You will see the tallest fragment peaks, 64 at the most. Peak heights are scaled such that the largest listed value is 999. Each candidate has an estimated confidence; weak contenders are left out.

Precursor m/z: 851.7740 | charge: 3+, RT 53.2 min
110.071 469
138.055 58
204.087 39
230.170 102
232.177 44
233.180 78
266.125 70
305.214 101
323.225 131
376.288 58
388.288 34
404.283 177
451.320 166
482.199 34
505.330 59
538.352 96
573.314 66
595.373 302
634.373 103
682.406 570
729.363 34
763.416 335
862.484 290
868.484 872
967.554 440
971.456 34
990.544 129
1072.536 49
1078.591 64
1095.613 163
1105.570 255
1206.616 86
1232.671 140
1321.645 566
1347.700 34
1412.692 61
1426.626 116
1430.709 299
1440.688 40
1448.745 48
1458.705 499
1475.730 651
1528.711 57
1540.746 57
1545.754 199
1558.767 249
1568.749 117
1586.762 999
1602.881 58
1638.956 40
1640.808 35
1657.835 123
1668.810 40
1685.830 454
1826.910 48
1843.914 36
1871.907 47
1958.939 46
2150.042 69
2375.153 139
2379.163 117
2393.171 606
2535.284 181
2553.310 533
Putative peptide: (tmtpro)-VTEEVQDTDHQVWSGSK(tmtpro) (prob. 99%)
Modified residues: a TMTpro tag on the N-terminus and a TMTpro tag on K17; Monoisotopic mass: 2552.3004 Da; Share of listed intensity explained: 77%; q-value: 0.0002; Protein match: Protein OS-9 (Os9, Q5RKH6); Position in protein: 272-288; Taxon: Rattus norvegicus; Measured neutral mass: 2552.300 Da; Stretches of unproven order: none
Interpreted peaks: [(1586.762, "b11"), (868.484, "y5"), (682.406, "y4"), (1321.645, "b9"), (2553.310, "precursor"), (1458.705, "b10"), (110.071, "Imm-H"), (1685.830, "b12"), (967.554, "y6"), (763.416, "b4"), (595.373, "y3"), (1430.709, "a10"), (862.484, "b5"), (1105.570, "b7"), (1558.767, "a11"), (1545.754, "y11-H2O"), (404.283, "b1"), (451.320, "y1"), (1095.613, "y7"), (1232.671, "y8"), (990.544, "b6"), (1657.835, "a12"), (1568.749, "b11-H2O"), (634.373, "b3"), (305.214, "whole tag"), (538.352, "y2"), (1206.616, "b8"), (266.125, "internal-HQ"), (2150.042, "y16"), (1078.591, "y7-NH3"), (505.330, "b2"), (376.288, "a1"), (1448.745, "y10"), (1871.907, "b13"), (1958.939, "b14"), (1440.688, "b10-H2O"), (1668.810, "b12-NH3"), (1843.914, "a13"), (482.199, "internal-TDHQ"), (971.456, "b14-NH3^2+"), (1347.700, "y9")]

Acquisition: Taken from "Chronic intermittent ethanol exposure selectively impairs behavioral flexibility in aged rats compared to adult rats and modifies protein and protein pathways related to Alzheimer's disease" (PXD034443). The sample was obtained from Rattus norvegicus. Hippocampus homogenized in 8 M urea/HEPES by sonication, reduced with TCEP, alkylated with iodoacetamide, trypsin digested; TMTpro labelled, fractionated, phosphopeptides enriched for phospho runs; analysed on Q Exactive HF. The sample: material: hippocampus; time: aged (70 weeks old at start); tmt mix: ethanol gavage and water gavage rats; fraction: 16. Enzymatic digestion was performed using trypsin. The instrument used was Q Exactive HF.